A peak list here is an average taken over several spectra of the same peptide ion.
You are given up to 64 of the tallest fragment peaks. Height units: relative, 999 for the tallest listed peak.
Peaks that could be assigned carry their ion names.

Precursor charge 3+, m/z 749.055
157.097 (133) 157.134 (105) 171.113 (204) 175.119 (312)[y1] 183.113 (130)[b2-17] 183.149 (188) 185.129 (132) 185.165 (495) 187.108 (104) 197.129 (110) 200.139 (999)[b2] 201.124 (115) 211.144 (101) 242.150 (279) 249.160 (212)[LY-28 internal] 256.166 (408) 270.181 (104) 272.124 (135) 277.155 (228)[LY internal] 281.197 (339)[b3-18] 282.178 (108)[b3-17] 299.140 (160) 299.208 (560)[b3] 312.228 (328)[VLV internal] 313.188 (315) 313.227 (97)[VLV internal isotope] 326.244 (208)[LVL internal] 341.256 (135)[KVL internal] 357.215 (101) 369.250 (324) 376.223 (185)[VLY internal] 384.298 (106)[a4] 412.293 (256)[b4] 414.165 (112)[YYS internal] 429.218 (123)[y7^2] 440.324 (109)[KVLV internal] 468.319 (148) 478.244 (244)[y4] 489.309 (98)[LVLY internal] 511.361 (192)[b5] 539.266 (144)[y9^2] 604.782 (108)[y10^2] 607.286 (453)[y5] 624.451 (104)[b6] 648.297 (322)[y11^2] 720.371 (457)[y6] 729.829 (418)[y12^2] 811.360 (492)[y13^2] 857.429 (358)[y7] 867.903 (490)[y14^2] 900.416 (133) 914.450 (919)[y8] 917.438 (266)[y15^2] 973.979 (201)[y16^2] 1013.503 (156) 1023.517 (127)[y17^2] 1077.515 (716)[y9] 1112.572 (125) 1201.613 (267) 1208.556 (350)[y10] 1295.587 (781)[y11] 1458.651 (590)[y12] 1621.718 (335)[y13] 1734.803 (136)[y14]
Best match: AKVLVLYYSMYGHIETMAR 99%
Elemental formula: C103H161N25O27S2
Monoisotopic mass: 2244.1435 Da
Share of listed intensity explained: 75%

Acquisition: The sample was prepared from Escherichia coli. The spectra were recorded with HCD fragmentation.